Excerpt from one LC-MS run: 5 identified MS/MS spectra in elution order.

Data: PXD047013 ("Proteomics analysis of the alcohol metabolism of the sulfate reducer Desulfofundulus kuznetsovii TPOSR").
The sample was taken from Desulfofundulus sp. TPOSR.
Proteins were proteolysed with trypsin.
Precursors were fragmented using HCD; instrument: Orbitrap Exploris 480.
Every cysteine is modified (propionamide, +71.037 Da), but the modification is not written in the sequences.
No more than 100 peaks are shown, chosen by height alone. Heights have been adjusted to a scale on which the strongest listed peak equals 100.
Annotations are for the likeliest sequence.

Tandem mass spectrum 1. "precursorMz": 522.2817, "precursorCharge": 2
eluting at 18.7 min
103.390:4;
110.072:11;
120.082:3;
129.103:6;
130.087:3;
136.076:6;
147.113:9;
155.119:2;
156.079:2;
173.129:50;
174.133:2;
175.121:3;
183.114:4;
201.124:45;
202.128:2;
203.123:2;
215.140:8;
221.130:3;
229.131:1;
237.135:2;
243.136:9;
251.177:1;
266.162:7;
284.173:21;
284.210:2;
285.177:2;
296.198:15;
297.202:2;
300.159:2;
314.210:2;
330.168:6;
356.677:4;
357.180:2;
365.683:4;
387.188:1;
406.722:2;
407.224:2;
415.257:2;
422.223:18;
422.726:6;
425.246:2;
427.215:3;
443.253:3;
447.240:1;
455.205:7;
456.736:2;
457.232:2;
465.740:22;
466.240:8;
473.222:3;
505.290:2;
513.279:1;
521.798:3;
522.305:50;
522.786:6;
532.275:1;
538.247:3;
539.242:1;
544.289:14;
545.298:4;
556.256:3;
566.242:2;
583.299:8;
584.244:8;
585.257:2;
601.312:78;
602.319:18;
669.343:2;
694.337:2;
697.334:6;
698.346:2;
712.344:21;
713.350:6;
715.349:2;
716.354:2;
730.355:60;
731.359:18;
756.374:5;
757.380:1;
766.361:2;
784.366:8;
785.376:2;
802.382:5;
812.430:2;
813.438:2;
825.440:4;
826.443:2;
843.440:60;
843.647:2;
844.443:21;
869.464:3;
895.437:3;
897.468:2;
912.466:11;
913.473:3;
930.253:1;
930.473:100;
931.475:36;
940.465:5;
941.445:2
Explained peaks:
y1 +K	147.113
y2 +H	284.173
y3 +Y	447.240
y4 +P	544.289
y5 +G	601.312
y6 +E	730.355
y6²⁺	365.683
y7 +L	843.440
y7²⁺	422.223
y8 +S	930.473
y8²⁺	465.740
b2 +IS	201.124
b3 +L	314.210
b4 +E	443.253
y1-H2O	129.103
y1-NH3	130.087
y2-H2O	266.162
y6-H2O	712.344
y6-H2O²⁺	356.677
y8-H2O	912.466
y8-H2O²⁺	456.736
b2-H2O	183.114
b3-H2O	296.198
b4-H2O	425.246
a2	173.129
a4	415.257
p-H2O²⁺	513.279
internal LE-CO	215.140
internal LE	243.136
internal LEG	300.159
internal SLE	330.168
internal SLEG	387.188
internal GPYH	455.205
imm(H)	110.072
imm(Y)	136.076
a2 13C	174.133
b2 13C	202.128
y2 13C	285.177
b3-H2O 13C	297.202
y6-H2O²⁺ 13C	357.180
y7²⁺ 13C	422.726
y8²⁺ 13C	466.240
y4 13C	545.298
y5 13C	602.319
y6-H2O 13C	713.350
y6 13C	731.359
y7 13C	844.443
y8-H2O 13C	913.473
y8 13C	931.475
Sequence: ISLEGPYHK
Est. probability: 99%
Lower-ranked matches: none close

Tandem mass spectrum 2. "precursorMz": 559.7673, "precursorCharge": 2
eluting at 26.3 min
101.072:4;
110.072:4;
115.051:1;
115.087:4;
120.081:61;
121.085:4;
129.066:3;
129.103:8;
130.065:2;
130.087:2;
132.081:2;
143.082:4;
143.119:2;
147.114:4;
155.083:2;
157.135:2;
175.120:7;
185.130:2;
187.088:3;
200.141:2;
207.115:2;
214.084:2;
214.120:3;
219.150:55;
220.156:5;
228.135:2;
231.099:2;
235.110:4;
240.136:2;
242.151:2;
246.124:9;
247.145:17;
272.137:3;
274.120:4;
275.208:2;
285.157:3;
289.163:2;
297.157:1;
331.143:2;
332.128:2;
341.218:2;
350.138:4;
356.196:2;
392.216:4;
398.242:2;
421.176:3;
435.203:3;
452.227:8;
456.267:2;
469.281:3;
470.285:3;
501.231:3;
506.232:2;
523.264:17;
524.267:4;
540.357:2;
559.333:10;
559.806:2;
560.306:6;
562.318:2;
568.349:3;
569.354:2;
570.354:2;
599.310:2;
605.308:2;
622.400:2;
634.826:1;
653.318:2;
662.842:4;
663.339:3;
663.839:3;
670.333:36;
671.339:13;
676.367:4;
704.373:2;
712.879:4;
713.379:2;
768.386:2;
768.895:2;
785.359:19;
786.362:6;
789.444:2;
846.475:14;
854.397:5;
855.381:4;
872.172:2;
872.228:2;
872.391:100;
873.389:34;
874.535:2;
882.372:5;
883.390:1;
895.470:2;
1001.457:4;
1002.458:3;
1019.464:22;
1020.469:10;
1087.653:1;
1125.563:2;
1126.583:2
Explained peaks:
y1 +R	175.120
y2 +N	289.163
y3 +Y	452.227
y4 +A	523.264
y5 +F	670.333
y6 +D	785.359
y7 +S	872.391
y8 +F	1019.464
b2 +VF	247.145
y2-NH3	272.137
y3-NH3	435.203
y4-NH3	506.232
y8-H2O	1001.457
y8-H2O²⁺	501.231
a2	219.150
internal FS-CO	207.115
internal FS	235.110
internal FSD-H2O	332.128
internal FSD	350.138
internal SDFA	421.176
imm(F)	120.081
imm(F) 13C	121.085
a2 13C	220.156
y4 13C	524.267
y5 13C	671.339
y6 13C	786.362
y7 13C	873.389
y8-H2O 13C	1002.458
y8 13C	1020.469
Sequence: VFSDFAYNR
Est. probability: 99%
Lower-ranked matches: none close
Likely interfering peptide: SWGINAVTSGK (2+), giving y1 147.114, b2 274.120, b3 331.143, y4 392.216, y6 562.318, y7 676.367, y8 789.444, y9 846.475

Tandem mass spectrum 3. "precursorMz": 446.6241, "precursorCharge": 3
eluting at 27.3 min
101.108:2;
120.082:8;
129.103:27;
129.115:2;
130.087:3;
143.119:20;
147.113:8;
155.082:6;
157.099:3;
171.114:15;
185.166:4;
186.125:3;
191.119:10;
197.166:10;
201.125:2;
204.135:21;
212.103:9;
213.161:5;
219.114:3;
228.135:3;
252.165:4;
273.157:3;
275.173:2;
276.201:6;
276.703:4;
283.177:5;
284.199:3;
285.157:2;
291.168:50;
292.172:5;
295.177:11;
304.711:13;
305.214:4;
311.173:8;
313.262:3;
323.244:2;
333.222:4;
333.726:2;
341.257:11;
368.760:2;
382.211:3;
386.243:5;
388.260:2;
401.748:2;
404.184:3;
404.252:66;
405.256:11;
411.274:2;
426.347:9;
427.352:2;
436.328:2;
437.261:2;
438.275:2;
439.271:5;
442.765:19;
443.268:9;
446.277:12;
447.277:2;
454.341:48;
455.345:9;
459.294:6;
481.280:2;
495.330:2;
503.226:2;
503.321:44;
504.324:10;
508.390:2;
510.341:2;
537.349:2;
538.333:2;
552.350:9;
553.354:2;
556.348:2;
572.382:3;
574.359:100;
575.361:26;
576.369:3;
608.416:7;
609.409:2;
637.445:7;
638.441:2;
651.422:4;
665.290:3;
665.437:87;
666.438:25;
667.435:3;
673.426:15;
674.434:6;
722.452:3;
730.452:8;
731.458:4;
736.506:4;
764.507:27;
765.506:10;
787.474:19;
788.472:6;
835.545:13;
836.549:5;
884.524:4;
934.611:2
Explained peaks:
y1 +K	147.113
y2 +G	204.135
y3 +S	291.168
y4 +L	404.252
y5 +V	503.321
y5²⁺	252.165
y6 +A	574.359
y7 +V	673.426
y8 +G	730.452
y9 +G	787.474
y10 +P	884.524
y10²⁺	442.765
b3 +KVI	341.257
b4 +I	454.341
b5²⁺ +P	276.201
b6 +G	608.416
b6²⁺	304.711
b7 +G	665.437
b7²⁺	333.222
b8 +V	764.507
b9 +A	835.545
b10 +V	934.611
y1-H2O	129.103
y1-NH3	130.087
y2-H2O	186.125
y3-H2O	273.157
y4-H2O	386.243
y6-H2O	556.348
b3-H2O	323.244
b4-H2O	436.328
b10-NH3²⁺	459.294
a1	101.108
a3	313.262
a4	426.347
a7	637.445
internal VA-CO	143.119
internal PG	155.082
internal GV	157.099
internal VA	171.114
internal VI-CO	185.166
internal LS	201.125
internal PGG	212.103
internal VI	213.161
internal GVA	228.135
internal AVL	284.199
internal GGVA	285.157
internal PGGV	311.173
internal PGGVA	382.211
internal PGGVAV	481.280
b5²⁺ 13C	276.703
y3 13C	292.172
b6²⁺ 13C	305.214
b7²⁺ 13C	333.726
y4 13C	405.256
a4 13C	427.352
y10²⁺ 13C	443.268
b4 13C	455.345
y5 13C	504.324
y6 13C	575.361
y6 13C2	576.369
b7 13C	666.438
y7 13C	674.434
y8 13C	731.458
b8 13C	765.506
y9 13C	788.472
b9 13C	836.549
Sequence: KVIIPGGVAVLSGK
Est. probability: 99%
Lower-ranked matches: none close

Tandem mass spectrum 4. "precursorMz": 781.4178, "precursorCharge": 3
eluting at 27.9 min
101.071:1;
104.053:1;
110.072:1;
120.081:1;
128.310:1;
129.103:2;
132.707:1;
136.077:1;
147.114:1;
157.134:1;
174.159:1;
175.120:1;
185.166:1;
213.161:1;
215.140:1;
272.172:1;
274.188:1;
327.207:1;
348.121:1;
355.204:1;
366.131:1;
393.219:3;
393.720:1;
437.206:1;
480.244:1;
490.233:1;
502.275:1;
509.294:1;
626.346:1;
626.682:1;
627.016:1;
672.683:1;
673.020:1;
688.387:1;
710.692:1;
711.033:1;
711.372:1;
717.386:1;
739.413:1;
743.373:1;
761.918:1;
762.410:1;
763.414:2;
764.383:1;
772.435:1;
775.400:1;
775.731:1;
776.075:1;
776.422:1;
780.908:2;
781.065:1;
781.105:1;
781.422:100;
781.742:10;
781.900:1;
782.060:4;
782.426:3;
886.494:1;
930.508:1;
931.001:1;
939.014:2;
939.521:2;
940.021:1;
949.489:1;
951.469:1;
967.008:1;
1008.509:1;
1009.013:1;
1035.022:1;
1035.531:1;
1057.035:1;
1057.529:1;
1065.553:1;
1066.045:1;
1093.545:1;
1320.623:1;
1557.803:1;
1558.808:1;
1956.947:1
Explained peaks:
y1 +R	175.120
y2 +V	274.188
y5 +ERE	688.387
y6²⁺ +P	393.219
y17²⁺	1008.509
y17³⁺	672.683
y18²⁺ +N	1065.553
y18³⁺	710.692
b2 +LV	213.161
b3 +N	327.207
b14	1557.803
b18²⁺	1035.022
y11-NH3²⁺	626.346
y16-NH3²⁺	951.469
y18-NH3²⁺	1057.035
a2	185.166
p-H2O³⁺	775.400
p-NH3³⁺	775.731
imm(Y)	136.077
y6²⁺ 13C	393.720
y17³⁺ 13C	673.020
y17²⁺ 13C	1009.013
b18²⁺ 13C	1035.531
y18-NH3²⁺ 13C	1057.529
b14 13C	1558.808
Sequence: LVNPYDDTRVLVGDPEREVR
Est. probability: 90%
Lower-ranked matches: none close

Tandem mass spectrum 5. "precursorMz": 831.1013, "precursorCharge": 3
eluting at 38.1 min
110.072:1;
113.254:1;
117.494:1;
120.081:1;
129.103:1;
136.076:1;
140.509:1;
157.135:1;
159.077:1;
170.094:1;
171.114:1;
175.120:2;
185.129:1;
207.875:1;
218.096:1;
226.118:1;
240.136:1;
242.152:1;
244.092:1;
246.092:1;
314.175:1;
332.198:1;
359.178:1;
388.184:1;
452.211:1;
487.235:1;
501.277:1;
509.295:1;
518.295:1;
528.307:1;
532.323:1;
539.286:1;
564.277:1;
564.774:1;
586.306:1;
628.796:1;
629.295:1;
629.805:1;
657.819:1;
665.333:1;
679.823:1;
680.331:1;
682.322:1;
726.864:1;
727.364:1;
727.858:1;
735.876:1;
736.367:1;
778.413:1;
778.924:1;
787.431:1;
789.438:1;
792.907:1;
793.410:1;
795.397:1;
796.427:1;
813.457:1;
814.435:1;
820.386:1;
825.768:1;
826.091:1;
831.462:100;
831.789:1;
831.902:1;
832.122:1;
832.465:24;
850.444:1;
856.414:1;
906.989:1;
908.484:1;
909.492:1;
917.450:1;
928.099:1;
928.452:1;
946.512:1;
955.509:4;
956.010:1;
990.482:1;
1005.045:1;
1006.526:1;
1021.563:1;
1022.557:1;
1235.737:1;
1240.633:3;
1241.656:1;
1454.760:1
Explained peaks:
y1 +R	175.120
y6	682.322
y7 +L	795.397
y8 +I	908.484
y9 +I	1021.563
b6	820.386
b8 +LG	990.482
b9²⁺ +H	564.277
b10²⁺ +E	628.796
b12²⁺ +TI	735.876
b8-NH3²⁺	487.235
b12-H2O²⁺	726.864
b12-NH3²⁺	727.364
imm(H)	110.072
imm(F)	120.081
imm(Y)	136.076
b9²⁺ 13C	564.774
b10²⁺ 13C	629.295
y8 13C	909.492
Sequence: MRQFQELGHETIIILGDYTAR
Est. probability: 90%
Lower-ranked matches: none close